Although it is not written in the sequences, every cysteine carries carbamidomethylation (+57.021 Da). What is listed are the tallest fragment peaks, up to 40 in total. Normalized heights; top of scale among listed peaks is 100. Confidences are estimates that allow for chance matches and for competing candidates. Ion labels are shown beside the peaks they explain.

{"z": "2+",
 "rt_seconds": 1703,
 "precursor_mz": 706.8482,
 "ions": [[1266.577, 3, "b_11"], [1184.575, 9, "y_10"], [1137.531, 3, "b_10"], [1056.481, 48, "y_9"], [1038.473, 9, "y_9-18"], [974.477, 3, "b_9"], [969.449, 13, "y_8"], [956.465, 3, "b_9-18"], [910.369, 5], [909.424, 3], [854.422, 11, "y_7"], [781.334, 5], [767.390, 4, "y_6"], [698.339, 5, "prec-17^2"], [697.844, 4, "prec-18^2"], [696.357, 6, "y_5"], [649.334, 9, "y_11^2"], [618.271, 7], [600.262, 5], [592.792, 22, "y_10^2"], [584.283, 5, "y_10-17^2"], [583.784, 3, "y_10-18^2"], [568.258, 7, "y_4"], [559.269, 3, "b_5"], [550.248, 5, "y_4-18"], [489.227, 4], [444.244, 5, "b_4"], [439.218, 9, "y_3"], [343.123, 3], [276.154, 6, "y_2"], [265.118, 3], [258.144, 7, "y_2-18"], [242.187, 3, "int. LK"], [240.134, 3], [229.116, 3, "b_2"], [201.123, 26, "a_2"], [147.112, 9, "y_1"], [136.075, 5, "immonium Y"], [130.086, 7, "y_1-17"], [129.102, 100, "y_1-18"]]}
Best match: DLKSDSAKEYEK
Conf.: 0.99
Modifications: none
Formula: C60H97N15O24
Monoisotopic mass: 1411.6831 Da
Explained intensity: 90%
Species: Mytilus edulis
Stretches of unproven order: none

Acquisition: The sample derives from Mytilus edulis. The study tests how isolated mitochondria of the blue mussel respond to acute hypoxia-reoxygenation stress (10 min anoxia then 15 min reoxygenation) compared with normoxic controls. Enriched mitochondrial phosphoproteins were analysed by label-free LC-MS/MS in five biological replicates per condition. The sample: material: digestive gland mitochondria; extract: phosphoprotein enrichment; treatment: normoxic control. Protein cleavage by trypsin. Instrument | Q Exactive.